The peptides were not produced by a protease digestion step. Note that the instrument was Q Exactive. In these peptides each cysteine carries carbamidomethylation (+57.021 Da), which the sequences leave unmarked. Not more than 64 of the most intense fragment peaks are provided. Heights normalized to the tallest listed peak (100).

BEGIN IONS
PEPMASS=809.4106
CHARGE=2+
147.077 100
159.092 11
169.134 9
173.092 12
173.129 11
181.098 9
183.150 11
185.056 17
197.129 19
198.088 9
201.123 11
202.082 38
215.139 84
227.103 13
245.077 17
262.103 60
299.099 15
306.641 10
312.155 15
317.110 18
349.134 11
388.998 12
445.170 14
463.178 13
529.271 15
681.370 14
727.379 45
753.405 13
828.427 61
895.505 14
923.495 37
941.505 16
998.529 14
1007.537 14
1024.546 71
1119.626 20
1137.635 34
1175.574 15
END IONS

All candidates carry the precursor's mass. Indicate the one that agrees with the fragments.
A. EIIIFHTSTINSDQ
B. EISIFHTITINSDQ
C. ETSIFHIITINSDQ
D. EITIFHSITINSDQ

Answer: B

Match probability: 99%
Explained peaks:
- 147.08: y1
- 262.10: y2
- 349.13: y3
- 463.18: y4
- 1175.57: y10
- 727.38: b6
- 828.43: b7
- 941.51: b8
- 245.08: y2-NH3
- 445.17: y4-H2O
- 312.16: b3-H2O
- 923.50: b8-H2O
- 1024.55: b9-H2O
- 1137.64: b10-H2O
- 215.14: a2
- 173.13: int IS-CO
- 201.12: int IS
- 202.08: int NS
- 299.10: int NSD-H2O
- 317.11: int NSD